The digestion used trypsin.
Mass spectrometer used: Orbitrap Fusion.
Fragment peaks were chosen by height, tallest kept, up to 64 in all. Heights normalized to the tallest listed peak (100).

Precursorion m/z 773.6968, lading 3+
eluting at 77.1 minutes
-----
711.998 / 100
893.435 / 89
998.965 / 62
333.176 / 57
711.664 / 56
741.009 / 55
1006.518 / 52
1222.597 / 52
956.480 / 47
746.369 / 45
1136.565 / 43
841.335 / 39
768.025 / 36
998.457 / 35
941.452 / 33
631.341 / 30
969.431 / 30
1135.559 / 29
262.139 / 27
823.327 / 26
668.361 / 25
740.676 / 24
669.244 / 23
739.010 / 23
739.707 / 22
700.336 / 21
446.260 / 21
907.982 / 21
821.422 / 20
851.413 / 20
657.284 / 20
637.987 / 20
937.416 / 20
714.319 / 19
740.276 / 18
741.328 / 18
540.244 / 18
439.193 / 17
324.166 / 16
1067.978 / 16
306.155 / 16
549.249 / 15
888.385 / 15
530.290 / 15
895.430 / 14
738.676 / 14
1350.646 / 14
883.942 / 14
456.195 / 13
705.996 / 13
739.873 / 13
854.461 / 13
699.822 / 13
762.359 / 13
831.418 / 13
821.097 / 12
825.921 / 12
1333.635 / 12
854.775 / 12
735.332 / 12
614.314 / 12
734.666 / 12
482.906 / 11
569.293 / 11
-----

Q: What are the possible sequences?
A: {"VSHDDDATKQSELFDNAIADK": 0.99}

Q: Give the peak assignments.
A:
262.139 → y2
306.155 → b3-H2O
324.166 → b3
333.176 → y3
439.193 → b4
446.260 → y4
540.244 → b10-H2O 2+
549.249 → b10 2+
614.314 → y6-NH3
631.341 → y6
657.284 → b12 2+
669.244 → b6
711.664 → y19 3+
711.998 → y19 3+ iso1
739.873 → y13 2+
740.276 → b7
740.676 → y20 3+
741.009 → y20 3+ iso1
746.369 → y7
768.025 → parent-NH3 3+
823.327 → b8-H2O
825.921 → y15 2+
841.335 → b8
893.435 → y8
937.416 → b17 2+
969.431 → b9
998.457 → y18 2+
998.965 → y18 2+ iso1
1006.518 → y9
1135.559 → y10
1222.597 → y11
1333.635 → y12-NH3
1350.646 → y12